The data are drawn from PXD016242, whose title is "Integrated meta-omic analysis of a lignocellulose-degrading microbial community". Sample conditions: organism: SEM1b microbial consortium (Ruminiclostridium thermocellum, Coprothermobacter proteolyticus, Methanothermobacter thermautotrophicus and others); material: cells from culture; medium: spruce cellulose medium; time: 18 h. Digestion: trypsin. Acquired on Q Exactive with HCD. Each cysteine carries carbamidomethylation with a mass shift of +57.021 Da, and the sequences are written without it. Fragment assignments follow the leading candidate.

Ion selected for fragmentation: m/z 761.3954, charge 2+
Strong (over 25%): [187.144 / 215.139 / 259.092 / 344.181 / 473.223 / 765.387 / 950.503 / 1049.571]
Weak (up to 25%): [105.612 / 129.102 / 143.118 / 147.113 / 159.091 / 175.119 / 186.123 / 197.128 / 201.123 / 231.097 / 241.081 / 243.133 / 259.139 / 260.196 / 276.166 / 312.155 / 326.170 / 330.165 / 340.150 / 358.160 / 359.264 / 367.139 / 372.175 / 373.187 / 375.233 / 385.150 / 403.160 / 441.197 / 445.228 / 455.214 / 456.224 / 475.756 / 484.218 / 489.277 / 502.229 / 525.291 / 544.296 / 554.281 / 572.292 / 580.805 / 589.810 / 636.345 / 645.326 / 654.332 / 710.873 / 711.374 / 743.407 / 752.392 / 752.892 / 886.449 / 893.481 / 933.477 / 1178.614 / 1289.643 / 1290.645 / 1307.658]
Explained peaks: 175.12 y1; 186.12 internal GK; 187.14 a2; 197.13 b2-H2O; 201.12 internal VT; 215.14 b2; 231.10 internal EE-CO; 241.08 internal EE-H2O; 243.13 internal LE; 259.09 internal EE; 259.14 y2-NH3; 276.17 y2; 326.17 b3-H2O; 340.15 internal EEV-H2O; 344.18 b3; 358.16 internal EEV; 372.18 internal LEE; 375.23 y3; 445.23 a4; 455.21 b4-H2O; 473.22 b4; 475.76 y8^2; 489.28 y4; 525.29 y9^2; 544.30 a5; 554.28 b5-H2O; 572.29 b5; 580.81 y10-H2O^2; 589.81 y10^2; 636.35 y5; 645.33 y11-H2O^2; 654.33 y11^2; 710.87 y12^2; 711.37 y12^2 isotope; 752.39 precursor-H2O^2; 752.89 precursor-H2O^2 isotope; 765.39 y6; 886.45 b8; 893.48 y7; 933.48 y8-NH3; 950.50 y8; 1049.57 y9; 1178.61 y10; 1289.64 y11-H2O; 1290.65 y11-H2O isotope; 1307.66 y11
Leading candidate: TLEEVGKEFNVTR (99%)
Mods: none; Molecular formula: C66H108N18O23; Backbone bonds with an ion: 12 of 12; Neutral mass: 1520.776 Da; Order not fixed by the main ion series: none